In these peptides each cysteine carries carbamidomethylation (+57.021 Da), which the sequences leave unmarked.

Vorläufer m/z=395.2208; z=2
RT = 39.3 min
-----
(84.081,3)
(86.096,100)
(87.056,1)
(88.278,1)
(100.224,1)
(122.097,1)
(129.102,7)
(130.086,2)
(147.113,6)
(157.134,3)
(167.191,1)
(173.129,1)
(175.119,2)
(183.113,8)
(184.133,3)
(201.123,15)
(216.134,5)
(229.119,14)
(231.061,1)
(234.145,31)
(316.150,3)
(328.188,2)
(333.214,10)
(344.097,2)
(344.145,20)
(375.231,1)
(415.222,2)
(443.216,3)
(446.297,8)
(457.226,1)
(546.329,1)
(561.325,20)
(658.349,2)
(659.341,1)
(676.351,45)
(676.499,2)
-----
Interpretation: IDDLVSK, probability 50%; LDDLVSK, probability 50%
The I/L forms fit the peaks equally well.
Measured neutral mass: 788.427 Da
Explained peaks (best match):
147.113  y1
234.145  y2
333.214  y3
446.297  y4
561.325  y5
676.351  y6
229.119  b2
344.145  b3
457.226  b4
129.102  y1-18
130.086  y1-17
216.134  y2-18
201.123  a2
316.150  a3
231.061  DD internal
328.188  DLV internal
415.222  DLVS internal
443.216  DDLV internal
84.081  imm(K-17)
86.096  imm(L/I)

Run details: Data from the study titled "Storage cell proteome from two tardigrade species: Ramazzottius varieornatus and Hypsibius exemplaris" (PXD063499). Species listed for the study: Ramazzottius varieornatus and Hypsibius exemplaris. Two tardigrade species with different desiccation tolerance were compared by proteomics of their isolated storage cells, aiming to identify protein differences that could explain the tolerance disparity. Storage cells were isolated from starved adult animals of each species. The sample: material: storage cells; treatment: starved 48 h. Digest: trypsin. Tandem mass spectra were obtained on Orbitrap Exploris 480 by means of HCD fragmentation.